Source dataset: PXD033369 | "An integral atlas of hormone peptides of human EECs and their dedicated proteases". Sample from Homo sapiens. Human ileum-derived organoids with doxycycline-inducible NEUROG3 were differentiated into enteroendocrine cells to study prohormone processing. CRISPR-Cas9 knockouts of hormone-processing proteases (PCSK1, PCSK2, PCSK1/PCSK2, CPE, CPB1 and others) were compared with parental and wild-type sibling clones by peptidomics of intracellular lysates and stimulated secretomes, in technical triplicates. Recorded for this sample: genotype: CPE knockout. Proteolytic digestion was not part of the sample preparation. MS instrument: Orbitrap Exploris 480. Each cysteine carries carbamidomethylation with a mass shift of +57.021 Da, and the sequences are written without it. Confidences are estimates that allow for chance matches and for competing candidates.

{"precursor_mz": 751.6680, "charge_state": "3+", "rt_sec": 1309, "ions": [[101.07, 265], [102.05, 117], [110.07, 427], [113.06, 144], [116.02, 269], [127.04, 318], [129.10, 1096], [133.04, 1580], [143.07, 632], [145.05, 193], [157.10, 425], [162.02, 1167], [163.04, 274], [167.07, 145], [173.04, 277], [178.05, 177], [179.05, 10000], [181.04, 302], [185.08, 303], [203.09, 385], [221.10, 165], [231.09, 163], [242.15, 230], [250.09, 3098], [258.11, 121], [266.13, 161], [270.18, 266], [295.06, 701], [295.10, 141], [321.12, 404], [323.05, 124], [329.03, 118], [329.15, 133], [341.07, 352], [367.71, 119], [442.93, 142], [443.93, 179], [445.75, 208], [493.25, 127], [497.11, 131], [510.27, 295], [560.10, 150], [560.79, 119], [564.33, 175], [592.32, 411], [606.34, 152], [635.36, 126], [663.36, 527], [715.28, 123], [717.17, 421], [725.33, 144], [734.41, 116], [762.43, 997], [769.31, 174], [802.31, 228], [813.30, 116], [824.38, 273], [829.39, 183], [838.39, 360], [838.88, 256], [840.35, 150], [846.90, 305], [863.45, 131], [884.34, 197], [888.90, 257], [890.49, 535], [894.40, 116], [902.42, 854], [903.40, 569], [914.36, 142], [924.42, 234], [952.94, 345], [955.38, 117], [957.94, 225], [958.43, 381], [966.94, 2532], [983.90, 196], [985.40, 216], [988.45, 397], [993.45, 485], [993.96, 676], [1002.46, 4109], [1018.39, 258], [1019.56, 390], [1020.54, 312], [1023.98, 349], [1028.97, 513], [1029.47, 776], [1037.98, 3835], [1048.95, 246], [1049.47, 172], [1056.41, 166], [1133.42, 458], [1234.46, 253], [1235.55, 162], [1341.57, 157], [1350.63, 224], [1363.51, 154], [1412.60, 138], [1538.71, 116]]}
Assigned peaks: 101.07 (imm Q), 102.05 (imm E), 110.07 (imm H), 129.10 (a2), 133.04 (imm C(cam)), 157.10 (b2), 179.05 (y1), 242.15 (internal-LQ), 250.09 (y2), 258.11 (internal-QE), 266.13 (internal-HQ), 270.18 (b3), 321.12 (y3), 329.15 (internal-QEA), 445.75 (b9^2), 510.27 (b10^2), 560.79 (b11^2), 564.33 (a6), 592.32 (b6), 635.36 (a7), 663.36 (b7), 715.28 (y6), 762.43 (b8), 802.31 (y7), 829.39 (b16-H2O^2), 838.39 (b16^2), 890.49 (b9), 902.42 (b17^2), 957.94 (b18-H2O^2), 958.43 (b18-NH3^2), 966.94 (b18^2), 983.90 (y18-NH3^2), 993.45 (b19-H2O^2), 993.96 (b19-H2O^2 M+1), 1002.46 (b19^2), 1018.39 (y9), 1028.97 (b20-H2O^2), 1029.47 (b20-NH3^2), 1037.98 (b20^2), 1048.95 (y19^2), 1133.42 (y10), 1234.46 (y11), 1350.63 (b13), 1363.51 (y12), 1538.71 (b15)
Likeliest peptide: GVLQGHAVQETDDTSHQEAAC (prob. 99%)
Calculated monoisotopic mass: 2251.9764 Da
Species: Bos taurus
Measured neutral mass: 2251.982 Da